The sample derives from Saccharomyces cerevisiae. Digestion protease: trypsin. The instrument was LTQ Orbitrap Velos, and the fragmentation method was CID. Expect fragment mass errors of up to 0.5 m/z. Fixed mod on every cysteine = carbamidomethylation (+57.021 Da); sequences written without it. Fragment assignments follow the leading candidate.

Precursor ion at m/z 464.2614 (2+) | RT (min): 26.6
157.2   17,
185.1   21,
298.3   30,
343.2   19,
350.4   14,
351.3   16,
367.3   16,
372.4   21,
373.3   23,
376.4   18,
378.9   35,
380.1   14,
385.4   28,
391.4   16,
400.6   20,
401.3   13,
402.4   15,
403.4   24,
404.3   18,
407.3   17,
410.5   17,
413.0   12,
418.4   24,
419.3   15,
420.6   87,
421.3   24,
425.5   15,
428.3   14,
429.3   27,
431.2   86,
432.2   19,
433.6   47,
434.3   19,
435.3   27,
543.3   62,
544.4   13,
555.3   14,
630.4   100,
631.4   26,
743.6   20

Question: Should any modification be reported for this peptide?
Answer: Yes, the peptide bears a heavy SILAC label on R9.

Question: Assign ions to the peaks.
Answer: {"373.3": "y3+ +STR[+10.0083]", "543.3": "y5+ +GI", "630.4": "y6+ +S", "372.4": "y7++ +I", "420.6": "y8++ +P", "298.3": "b3+ +SPI", "385.4": "b4+ +S", "555.3": "b6+ +GI", "367.3": "b4-H2O+", "157.2": "a2+", "185.1": "b2+ or y1+", "743.6": "y7+ or b8+", "544.4": "y5+ isotope", "631.4": "y6+ isotope"}

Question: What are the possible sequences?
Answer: SPISGISTR[+10.0083]
ID confidence: high
Also possible: none found

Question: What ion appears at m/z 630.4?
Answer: That peak, m/z 630.4, is y6+: the last 6 residues (SGISTR), charge 1+.

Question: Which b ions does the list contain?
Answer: b3, b4 and b6.

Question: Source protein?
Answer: tRNA threonylcarbamoyladenosine dehydratase 2 (TCD2, P36101), residues 374 to 382.

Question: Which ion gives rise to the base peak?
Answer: The ion y6+ gives the peak at m/z 630.4; it corresponds to the last 6 residues (SGISTR), charge 1+.